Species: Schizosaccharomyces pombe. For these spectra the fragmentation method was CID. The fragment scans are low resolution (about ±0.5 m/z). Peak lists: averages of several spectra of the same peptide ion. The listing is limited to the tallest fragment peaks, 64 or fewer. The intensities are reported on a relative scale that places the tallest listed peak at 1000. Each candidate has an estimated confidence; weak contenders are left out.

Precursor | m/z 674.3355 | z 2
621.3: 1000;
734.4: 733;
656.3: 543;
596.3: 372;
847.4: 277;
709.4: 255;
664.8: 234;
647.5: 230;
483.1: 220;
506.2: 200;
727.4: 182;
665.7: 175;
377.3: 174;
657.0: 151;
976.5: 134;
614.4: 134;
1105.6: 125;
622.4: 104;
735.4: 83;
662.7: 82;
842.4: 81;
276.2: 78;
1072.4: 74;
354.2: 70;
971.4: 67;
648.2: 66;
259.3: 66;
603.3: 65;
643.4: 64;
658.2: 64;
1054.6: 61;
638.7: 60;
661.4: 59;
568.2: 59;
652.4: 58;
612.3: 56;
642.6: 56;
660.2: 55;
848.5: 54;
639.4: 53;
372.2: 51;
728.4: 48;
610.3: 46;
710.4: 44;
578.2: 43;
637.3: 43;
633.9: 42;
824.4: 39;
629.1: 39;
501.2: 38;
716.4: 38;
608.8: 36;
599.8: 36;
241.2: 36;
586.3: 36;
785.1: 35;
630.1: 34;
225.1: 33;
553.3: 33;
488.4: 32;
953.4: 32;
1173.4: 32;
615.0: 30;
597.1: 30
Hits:
#1 ELEELLDETTR - almost certain, 99%
Molecular formula: C56H94N14O24
Monoisotopic mass: 1346.6565 Da
Bonds covered: 8 of 10
Source protein: Uncharacterized protein C3B9.05 (SPBC3B9.05, O43034)
Position in protein: 104-114
Species: Schizosaccharomyces pombe
Peak assignments: 225.1 b(2)-H2O, 276.2 y(2), 354.2 b(3)-H2O, 372.2 b(3), 377.3 y(3), 483.1 b(4)-H2O, 501.2 b(4), 506.2 y(4), 553.3 y(9)++, 586.3 a(5), 596.3 b(5)-H2O, 603.3 y(5)-H2O, 614.4 b(5), 621.3 y(5), 622.4 y(5) isotope, 709.4 b(6)-H2O, 710.4 b(6)-H2O isotope, 716.4 y(6)-H2O, 727.4 b(6), 728.4 b(6) isotope, 734.4 y(6), 735.4 y(6) isotope, 824.4 b(7)-H2O, 842.4 b(7), 847.4 y(7), 848.5 y(7) isotope, 953.4 b(8)-H2O, 971.4 b(8), 976.5 y(8), 1054.6 b(9)-H2O, 1072.4 b(9), 1105.6 y(9)